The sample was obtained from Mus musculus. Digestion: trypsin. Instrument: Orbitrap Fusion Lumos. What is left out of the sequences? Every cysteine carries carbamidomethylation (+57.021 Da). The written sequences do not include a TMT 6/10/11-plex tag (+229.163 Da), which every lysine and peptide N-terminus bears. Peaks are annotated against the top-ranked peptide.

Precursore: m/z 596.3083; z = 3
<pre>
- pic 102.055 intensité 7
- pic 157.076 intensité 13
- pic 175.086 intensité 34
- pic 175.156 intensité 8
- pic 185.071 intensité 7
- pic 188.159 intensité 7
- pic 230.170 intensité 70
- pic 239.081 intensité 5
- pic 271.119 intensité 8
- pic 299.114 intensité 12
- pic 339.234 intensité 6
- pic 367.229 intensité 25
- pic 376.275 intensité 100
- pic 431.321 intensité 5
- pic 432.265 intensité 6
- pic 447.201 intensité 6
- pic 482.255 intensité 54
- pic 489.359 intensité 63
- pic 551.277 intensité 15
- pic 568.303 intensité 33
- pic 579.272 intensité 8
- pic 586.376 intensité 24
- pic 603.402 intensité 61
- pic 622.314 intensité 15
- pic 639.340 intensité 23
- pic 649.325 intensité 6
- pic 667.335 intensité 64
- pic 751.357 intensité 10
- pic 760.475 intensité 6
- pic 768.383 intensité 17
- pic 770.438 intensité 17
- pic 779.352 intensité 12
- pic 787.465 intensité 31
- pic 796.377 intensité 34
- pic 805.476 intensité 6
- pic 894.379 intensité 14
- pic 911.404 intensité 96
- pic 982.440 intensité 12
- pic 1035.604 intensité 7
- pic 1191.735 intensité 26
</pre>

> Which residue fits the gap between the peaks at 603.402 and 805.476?
Spacing 202.074 -> tryptophan (W) with oxidation, residue mass 202.074.

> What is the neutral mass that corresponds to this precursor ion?
1785.903 Da, where the mass equals 3 times (m/z − 1.00728).

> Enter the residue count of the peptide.
A total of 11 residues.

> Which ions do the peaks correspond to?
ion	m/z
imm(E)	102.06
cleaved tag	230.17
a1	339.23
b1	367.23
y1	376.28
b6-18(2+)	447.20
b2	482.26
y2	489.36
a3	568.30
b3-17	579.27
y3-17	586.38
y3	603.40
a4	639.34
b4-18	649.33
b4	667.34
a5	768.38
b5-17	779.35
y4-18	787.47
b5	796.38
y4	805.48
b6-17	894.38
b6	911.40
b7	982.44

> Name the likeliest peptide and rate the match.
HDNAEDAW(+15.99)NLK
Certainty: 0.90

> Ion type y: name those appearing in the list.
y1, y2, y3 and y4.

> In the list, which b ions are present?
b1, b2, b4, b5, b6 and b7.